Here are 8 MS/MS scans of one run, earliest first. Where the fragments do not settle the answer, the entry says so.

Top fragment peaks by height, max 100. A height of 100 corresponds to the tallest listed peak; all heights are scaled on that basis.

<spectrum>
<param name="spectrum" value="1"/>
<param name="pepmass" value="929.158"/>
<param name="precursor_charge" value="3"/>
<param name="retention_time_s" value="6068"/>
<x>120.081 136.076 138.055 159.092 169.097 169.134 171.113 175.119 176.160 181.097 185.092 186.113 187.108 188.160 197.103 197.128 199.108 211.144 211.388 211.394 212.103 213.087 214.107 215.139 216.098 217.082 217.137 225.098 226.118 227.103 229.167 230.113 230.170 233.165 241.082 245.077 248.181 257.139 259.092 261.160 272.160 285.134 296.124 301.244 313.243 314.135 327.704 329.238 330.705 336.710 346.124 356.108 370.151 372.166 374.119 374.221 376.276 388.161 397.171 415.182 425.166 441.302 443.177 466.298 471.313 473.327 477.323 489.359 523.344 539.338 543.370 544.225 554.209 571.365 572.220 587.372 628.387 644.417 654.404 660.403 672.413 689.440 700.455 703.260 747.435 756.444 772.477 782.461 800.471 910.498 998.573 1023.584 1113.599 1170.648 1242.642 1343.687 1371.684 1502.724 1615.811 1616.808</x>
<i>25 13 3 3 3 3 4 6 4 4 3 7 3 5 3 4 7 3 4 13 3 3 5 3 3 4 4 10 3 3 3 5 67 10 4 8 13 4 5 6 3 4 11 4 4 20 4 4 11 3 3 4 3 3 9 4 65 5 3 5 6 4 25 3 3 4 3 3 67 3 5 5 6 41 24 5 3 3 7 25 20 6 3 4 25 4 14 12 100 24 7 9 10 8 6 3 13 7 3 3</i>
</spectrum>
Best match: [+229.1629]-LK[+100.0160]TQPTDEEMLFIYSHFK[+229.1629], 90%
Matched intensity: 81% | Bonds covered: 15 of 17 | From protein: Acyl-CoA-binding protein (Dbi, P31786) | Observed mass: 2784.452 Da
Peak identities: 120.081 (imm(F)); 136.076 (imm(Y)); 171.113 (PT-CO internal); 181.097 (PT-H2O internal); 197.103 (SH-CO internal); 199.108 (PT internal); 212.103 (TQ-H2O internal); 217.082 (TD internal); 225.098 (SH internal); 226.118 (QP internal); 230.113 (TQ internal); 230.170 (intact tag); 233.165 (LF-CO internal); 241.082 (EE-H2O internal); 245.077 (DE internal); 257.139 (HF-CO internal); 259.092 (EE internal); 261.160 (LF internal); 285.134 (HF internal); 296.124 (PTD-H2O internal); 314.135 (PTD internal); 327.704 (b_3-H2O++); 330.705 (y_3++); 336.710 (b_3++); 346.124 (TDE internal); 356.108 (DEE-H2O internal); 370.151 (YSH-H2O internal); 372.166 (SHF internal); 374.119 (DEE internal); 374.221 (y_4++); 376.276 (y_1); 388.161 (YSH internal); 443.177 (PTDE internal); 523.344 (y_2); 543.370 (a_2); 571.365 (b_2); 572.220 (PTDEE internal); 644.417 (a_3); 654.404 (b_3-H2O); 660.403 (y_3); 672.413 (b_3); 703.260 (PTDEEM internal); 747.435 (y_4); 772.477 (a_4); 782.461 (b_4-H2O); 800.471 (b_4); 910.498 (y_5); 998.573 (b_6); 1023.584 (y_6); 1113.599 (b_7); 1170.648 (y_7); 1242.642 (b_8); 1343.687 (a_9); 1371.684 (b_9); 1502.724 (b_10); 1615.811 (b_11); 1616.808 (b_11 iso1)

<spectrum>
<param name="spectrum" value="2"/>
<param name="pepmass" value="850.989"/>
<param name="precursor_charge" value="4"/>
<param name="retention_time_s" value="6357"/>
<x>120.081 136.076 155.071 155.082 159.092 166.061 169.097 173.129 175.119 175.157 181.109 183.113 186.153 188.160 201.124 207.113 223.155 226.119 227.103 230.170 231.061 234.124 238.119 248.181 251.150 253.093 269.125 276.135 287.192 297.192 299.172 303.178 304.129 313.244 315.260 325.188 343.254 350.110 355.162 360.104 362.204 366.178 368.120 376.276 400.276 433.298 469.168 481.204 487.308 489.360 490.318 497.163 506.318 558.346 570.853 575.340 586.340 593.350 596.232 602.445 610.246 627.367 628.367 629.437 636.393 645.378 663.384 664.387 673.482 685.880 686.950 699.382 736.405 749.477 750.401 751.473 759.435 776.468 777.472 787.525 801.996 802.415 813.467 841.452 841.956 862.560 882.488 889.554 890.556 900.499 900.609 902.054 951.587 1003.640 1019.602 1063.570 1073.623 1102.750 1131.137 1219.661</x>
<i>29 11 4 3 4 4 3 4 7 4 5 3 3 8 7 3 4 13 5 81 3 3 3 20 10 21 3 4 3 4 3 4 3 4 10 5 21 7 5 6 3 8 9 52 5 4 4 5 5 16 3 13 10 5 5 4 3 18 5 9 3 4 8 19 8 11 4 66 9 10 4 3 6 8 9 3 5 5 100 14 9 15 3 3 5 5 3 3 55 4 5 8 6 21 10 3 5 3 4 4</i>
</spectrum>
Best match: [+229.1629]-IYSALILHDDEVTVTEDK[+229.1629]INALIK[+229.1629], 99%
Matched intensity: 71% | Bonds covered: 22 of 23 | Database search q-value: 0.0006 | From protein: Large ribosomal subunit protein P1 (Rplp1, P47955) | Observed mass: 3399.927 Da | Specificity: one end was not made by the enzyme
Peak identities: 136.076 (imm(Y)); 173.129 (VT-CO internal); 183.113 (VT-H2O internal); 201.124 (VT internal); 223.155 (LH-CO internal); 230.170 (intact tag); 231.061 (DD internal); 251.150 (LH internal); 253.093 (HD internal); 299.172 (INA internal); 315.260 (a_1); 343.254 (b_1); 360.104 (DDE internal); 366.178 (LHD internal); 368.120 (HDD internal); 376.276 (y_1); 481.204 (LHDD internal); 489.360 (y_2); 497.163 (HDDE internal); 506.318 (b_2); 570.853 (b_8++); 575.340 (b_3-H2O); 593.350 (b_3); 602.445 (y_3); 628.367 (b_9++); 629.437 (y_7++); 636.393 (a_4); 664.387 (b_4); 673.482 (y_4); 685.880 (b_10++); 686.950 (y_8++); 749.477 (a_5); 750.401 (b_11++); 751.473 (y_9++); 777.472 (b_5); 787.525 (y_5); 801.996 (y_10++); 841.452 (b_13-H2O++); 841.956 (b_13-H2O++ iso1); 862.560 (a_6); 890.556 (b_6); 900.609 (y_6); 902.054 (y_12++); 951.587 (y_13++); 1003.640 (b_7); 1073.623 (y_15++); 1131.137 (y_16++)

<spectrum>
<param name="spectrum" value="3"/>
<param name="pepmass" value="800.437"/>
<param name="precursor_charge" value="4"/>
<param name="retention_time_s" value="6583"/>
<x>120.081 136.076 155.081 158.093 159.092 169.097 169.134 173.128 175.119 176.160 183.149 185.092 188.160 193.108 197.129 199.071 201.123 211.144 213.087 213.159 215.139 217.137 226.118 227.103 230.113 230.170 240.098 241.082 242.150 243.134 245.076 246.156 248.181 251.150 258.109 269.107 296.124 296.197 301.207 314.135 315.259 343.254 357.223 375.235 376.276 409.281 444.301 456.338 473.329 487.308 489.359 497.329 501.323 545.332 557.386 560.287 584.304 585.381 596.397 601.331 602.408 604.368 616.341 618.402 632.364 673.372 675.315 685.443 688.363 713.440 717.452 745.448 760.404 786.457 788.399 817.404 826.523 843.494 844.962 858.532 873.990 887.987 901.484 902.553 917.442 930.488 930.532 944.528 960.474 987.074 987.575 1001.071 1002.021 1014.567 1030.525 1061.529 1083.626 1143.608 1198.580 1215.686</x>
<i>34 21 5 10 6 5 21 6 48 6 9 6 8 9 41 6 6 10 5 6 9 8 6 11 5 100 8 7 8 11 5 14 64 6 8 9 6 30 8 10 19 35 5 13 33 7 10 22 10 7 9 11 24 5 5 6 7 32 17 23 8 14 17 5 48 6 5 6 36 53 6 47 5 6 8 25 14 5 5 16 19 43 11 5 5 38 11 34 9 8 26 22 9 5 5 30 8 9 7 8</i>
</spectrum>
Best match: [+229.1629]-LLEQLQEIGQEK[+229.1629]EQ[+0.9840]LTQDLQEAR, 70%; alternatively [+229.1629]-LLEQLQEIGQ[+0.9840]EK[+229.1629]EQLTQDLQEAR, 15%
From protein: GRIP1-associated protein 1 (Gripap1, Q8VD04) | Observed mass: 3197.719 Da
Peak identities (first sequence): 158.093 (y_1-NH3); 175.119 (y_1); 230.170 (intact tag); 246.156 (y_2); 315.259 (a_1); 343.254 (b_1); 456.338 (b_2); 557.386 (a_3); 585.381 (b_3); 616.341 (y_5); 685.443 (a_4); 713.440 (b_4); 826.523 (b_5); 844.962 (y_12++); 960.474 (y_8); 1002.021 (y_15++); 1083.626 (b_7)

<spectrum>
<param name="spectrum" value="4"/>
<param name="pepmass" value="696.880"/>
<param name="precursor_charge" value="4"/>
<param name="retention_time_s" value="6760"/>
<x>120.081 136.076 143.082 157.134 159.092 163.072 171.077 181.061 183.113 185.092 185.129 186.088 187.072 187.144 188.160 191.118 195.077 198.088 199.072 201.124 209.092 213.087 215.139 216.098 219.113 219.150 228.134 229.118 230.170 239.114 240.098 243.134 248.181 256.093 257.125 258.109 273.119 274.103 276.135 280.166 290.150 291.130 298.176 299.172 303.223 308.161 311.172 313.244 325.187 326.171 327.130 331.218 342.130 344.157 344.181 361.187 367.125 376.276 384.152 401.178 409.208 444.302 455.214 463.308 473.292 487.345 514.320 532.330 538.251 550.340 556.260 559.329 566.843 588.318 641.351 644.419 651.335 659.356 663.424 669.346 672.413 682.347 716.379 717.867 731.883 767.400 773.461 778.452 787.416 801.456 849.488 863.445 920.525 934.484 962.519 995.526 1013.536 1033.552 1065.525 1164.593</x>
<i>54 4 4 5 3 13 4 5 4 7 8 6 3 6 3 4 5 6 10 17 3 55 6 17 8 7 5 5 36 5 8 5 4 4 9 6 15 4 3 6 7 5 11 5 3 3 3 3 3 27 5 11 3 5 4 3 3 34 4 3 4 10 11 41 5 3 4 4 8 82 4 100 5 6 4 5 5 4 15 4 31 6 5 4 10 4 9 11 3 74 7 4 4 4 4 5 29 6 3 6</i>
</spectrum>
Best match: VFQDK[+229.1629]DAMLNAAFALAADISSK[+229.1629], 99%
Matched intensity: 35% | Bonds covered: 12 of 21 | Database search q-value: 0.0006 | From protein: Delta(3,5)-Delta(2,4)-dienoyl-CoA isomerase, mitochondrial (Ech1, O35459) | Observed mass: 2783.491 Da
Peak identities: 120.081 (imm(F)); 219.150 (a_2); 230.170 (intact tag); 257.125 (NAA internal); 258.109 (AAD internal); 290.150 (AAF internal); 299.172 (LNA internal); 361.187 (AAFA internal); 376.276 (y_1); 463.308 (y_2); 532.330 (y_3-H2O); 550.340 (y_3); 588.318 (DK[+229.1629]D internal); 659.356 (DK[+229.1629]DA internal); 663.424 (y_4); 716.379 (QDK[+229.1629]D internal); 731.883 (b_11++); 767.400 (b_12++); 778.452 (y_5); 849.488 (y_6); 920.525 (y_7); 962.519 (b_6); 995.526 (b_17-NH3++); 1033.552 (b_7); 1164.593 (b_8)

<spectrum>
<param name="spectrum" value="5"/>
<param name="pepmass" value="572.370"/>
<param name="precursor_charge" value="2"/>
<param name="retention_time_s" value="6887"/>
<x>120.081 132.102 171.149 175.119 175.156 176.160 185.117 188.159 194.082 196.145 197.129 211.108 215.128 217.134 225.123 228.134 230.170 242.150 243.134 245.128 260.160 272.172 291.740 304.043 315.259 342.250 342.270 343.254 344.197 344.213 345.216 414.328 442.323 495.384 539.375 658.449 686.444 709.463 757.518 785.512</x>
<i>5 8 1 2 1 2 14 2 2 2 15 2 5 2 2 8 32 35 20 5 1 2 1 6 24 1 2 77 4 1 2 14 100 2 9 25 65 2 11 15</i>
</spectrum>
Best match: [+229.1629]-LVPFVVQL, 99%
Matched intensity: 90% | Bonds covered: 7 of 7 | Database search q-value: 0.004 | From protein: Apolipoprotein A-IV (Apoa4, P06728) | Observed mass: 1142.725 Da | Specificity: one end was not made by the enzyme
Peak identities: 120.081 (imm(F)); 132.102 (y_1); 197.129 (VP internal); 217.134 (PF-CO internal); 228.134 (VQ internal); 230.170 (intact tag); 242.150 (y_2-H2O); 243.134 (y_2-NH3); 245.128 (PF internal); 260.160 (y_2); 315.259 (a_1); 343.254 (b_1); 344.197 (VPF internal); 414.328 (a_2); 442.323 (b_2); 539.375 (b_3); 658.449 (a_4); 686.444 (b_4); 757.518 (a_5); 785.512 (b_5)

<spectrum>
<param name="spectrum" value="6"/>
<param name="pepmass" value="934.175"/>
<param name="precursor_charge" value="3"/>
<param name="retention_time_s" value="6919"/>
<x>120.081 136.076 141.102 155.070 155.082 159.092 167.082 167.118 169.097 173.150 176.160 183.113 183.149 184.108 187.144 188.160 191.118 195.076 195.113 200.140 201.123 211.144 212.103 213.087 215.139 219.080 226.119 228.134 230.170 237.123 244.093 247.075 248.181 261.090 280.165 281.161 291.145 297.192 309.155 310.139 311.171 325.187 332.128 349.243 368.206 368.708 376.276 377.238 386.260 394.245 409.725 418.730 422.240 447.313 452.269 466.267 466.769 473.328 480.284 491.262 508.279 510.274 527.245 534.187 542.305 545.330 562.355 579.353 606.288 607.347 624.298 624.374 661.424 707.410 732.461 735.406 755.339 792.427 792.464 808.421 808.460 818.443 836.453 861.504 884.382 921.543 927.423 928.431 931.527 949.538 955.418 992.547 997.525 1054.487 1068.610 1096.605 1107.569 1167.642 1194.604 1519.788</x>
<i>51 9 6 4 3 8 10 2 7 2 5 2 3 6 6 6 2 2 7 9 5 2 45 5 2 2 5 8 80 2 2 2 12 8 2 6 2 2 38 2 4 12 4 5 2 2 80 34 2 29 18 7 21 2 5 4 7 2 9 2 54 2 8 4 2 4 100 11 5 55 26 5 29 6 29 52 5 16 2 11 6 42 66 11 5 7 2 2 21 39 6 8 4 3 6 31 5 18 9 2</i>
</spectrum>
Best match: unassigned
Observed mass: 2799.503 Da

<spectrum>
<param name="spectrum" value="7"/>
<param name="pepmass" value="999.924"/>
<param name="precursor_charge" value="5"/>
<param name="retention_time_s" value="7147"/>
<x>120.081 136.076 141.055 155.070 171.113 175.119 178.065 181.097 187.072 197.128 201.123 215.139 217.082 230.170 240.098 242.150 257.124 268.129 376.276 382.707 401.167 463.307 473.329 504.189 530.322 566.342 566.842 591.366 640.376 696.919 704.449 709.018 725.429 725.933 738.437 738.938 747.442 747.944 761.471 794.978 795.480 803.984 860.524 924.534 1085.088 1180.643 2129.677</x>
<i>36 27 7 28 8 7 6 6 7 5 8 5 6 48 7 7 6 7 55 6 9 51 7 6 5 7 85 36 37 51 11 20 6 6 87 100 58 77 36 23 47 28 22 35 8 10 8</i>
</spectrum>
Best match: [+229.1629]-SK[+229.1629]PVFDFLTILQC[+57.0215]C[+57.0215]PTSDGAAAAILSSEEFVQQYGLQSK[+229.1629] picked at isotope +2, 70%; alternatively [+229.1629]-SK[+229.1629]PVFDFLTILQ[+0.9840]C[+57.0215]C[+57.0215]PTSDGAAAAILSSEEFVQQYGLQSK[+229.1629] picked at isotope +1, 10%; alternatively none of these, 20%
Observed mass: 4994.584 Da (M+2 peak)
Peak identities (first sequence): 120.081 (imm(F)); 136.076 (imm(Y)); 171.113 (GL internal); 197.128 (PV internal); 201.123 (LS internal); 215.139 (LT internal); 217.082 (SE internal); 230.170 (intact tag); 242.150 (LQ internal); 257.124 (QQ internal); 376.276 (y_1); 401.167 (PTSD internal); 463.307 (y_2); 566.842 (b_6++); 591.366 (y_3); 640.376 (b_7++); 696.919 (b_8++); 704.449 (y_4); 738.437 (b_9-H2O++); 738.938 (b_9-H2O++ iso1); 747.442 (b_9++); 747.944 (b_9++ iso1); 761.471 (y_5); 794.978 (b_10-H2O++); 795.480 (b_10-H2O++ iso1); 803.984 (b_10++); 860.524 (b_11++); 924.534 (y_6); 1180.643 (y_8)

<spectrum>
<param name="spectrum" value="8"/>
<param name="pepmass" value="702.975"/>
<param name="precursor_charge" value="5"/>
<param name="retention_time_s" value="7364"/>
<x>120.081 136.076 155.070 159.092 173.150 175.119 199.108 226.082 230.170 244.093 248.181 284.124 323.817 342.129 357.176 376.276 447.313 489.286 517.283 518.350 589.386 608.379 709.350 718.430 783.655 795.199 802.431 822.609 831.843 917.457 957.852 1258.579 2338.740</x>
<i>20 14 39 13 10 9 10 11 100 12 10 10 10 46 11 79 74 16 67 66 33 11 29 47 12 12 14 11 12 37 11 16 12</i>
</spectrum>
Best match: [+229.1629]-GTEWVDPEDPTVIAENELLGAAAAIEAAAK[+229.1629] picked at isotope +1, 85%; alternatively none of these, 15%
Matched intensity: 74% | Bonds covered: 9 of 29 | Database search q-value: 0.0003 | From protein: Talin-1 (Tln1, P26039) | Observed mass: 3509.839 Da (M+1 peak)
Peak identities: 159.092 (imm(W)); 199.108 (PT internal); 226.082 (EN-H2O internal); 230.170 (intact tag); 244.093 (EN internal); 342.129 (DPE internal); 357.176 (NEL internal); 376.276 (y_1); 447.313 (y_2); 489.286 (a_3); 517.283 (b_3); 518.350 (y_3); 589.386 (y_4); 718.430 (y_5); 802.431 (b_5); 917.457 (b_6); 1258.579 (b_9)

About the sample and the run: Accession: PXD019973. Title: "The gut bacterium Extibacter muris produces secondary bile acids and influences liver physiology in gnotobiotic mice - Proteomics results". Sample organism: Mus musculus. Mice were colonized from birth with the minimal microbiota Oligo-MM with or without Extibacter muris and fed a low-fat or high-fat diet for eight weeks. Liver proteomes were measured by TMT-labelled untargeted proteomics to assess the effect of E. muris colonization. Liver lysed in urea/CHAPS buffer, desalted, TMT-10-plex labelled; nano-UPLC (C18, 150 min gradient) on Q Exactive HF; search against mouse UniProt in ProteomeDiscoverer 2.2. Experimental condition: material: liver. The peptides come from proteins digested with trypsin. The data come from Q Exactive HF.